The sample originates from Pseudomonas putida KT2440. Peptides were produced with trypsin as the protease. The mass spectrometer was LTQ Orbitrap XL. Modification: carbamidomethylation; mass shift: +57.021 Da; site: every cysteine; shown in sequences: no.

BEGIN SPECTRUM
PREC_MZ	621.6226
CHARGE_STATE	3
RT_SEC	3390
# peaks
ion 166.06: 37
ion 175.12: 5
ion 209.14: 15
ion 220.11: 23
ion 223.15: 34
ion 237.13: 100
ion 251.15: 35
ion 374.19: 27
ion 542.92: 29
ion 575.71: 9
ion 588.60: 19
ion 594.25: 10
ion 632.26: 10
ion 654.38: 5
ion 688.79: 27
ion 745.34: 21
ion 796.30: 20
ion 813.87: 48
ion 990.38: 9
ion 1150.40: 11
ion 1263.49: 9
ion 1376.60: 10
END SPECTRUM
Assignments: 175.12 [y1 +R], 594.25 [y5], 796.30 [y7 +SD], 990.38 [y9 +GH], 1150.40 [y10 +C], 575.71 [y10^2+], 1263.49 [y11 +I], 632.26 [y11^2+], 1376.60 [y12 +I], 688.79 [y12^2+], 745.34 [y13^2+ +I], 813.87 [y14^2+ +H], 542.92 [y14^3+], 588.60 [y15^3+ +H], 237.13 [b2 +VH], 374.19 [b3 +H], 209.14 [a2], 223.15 [HI-CO internal], 251.15 [HI internal]
Candidates, best first:
1. VHHIIICGHSDCGAMR (prob. 99%)
Modified residues: only the fixed ones
Monoisotopic mass: 1861.8498 Da
Intensity explained: 87%
Cleavages seen: 10 of 15
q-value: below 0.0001
Taxon: Pseudomonas putida
Order taken from the database: G8-H9, S10-D11, C12-M15